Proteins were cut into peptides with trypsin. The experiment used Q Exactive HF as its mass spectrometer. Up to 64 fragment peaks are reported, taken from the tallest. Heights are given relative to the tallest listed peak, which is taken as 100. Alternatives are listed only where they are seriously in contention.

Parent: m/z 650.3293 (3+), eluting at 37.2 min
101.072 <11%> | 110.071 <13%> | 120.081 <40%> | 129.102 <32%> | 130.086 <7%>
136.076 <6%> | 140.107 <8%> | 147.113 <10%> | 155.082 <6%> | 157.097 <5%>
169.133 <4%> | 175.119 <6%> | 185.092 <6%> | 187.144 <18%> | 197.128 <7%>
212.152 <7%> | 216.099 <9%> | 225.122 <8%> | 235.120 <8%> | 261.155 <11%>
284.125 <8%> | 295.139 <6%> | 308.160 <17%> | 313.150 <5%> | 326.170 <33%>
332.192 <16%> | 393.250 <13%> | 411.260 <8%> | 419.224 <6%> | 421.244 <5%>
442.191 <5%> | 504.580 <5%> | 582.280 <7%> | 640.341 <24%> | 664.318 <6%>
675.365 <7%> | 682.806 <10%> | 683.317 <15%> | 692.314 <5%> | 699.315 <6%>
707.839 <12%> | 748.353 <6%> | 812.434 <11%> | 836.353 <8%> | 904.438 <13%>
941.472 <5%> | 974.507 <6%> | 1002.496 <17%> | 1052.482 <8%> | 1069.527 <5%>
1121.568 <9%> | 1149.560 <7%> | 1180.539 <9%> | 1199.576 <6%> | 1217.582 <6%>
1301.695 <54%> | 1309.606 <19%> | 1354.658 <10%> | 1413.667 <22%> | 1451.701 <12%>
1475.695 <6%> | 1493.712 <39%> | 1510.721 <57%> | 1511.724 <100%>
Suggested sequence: (-17.03)-QITIPSQEQEHSQKANK - very high
Mods: cyclisation to pyroglutamate on the N-terminus
Molecular formula: C82H133N25O30
Share of listed intensity explained: 46%
Precursor neutral mass: 1947.966 Da
Order not shown by the fragments: Q1-I2, S6-E8, H11-K14
Identified fragments: 1511.72 [y13 M+1], 1510.72 [y13], 326.17 [b3], 129.10 [y1-H2O], 1413.67 [y12], 1309.61 [y11-NH3], 308.16 [b3-H2O], 332.19 [y3], 110.07 [H immonium], 812.43 [y7], 261.16 [y2], 101.07 [Q immonium], 147.11 [y1], 225.12 [b2], 130.09 [y1-NH3], 197.13 [a2], 295.14 [int PSQ-H2O], 313.15 [int PSQ], 442.19 [int PSQE], 941.47 [y8], 1069.53 [y9], 421.24 [b4-H2O]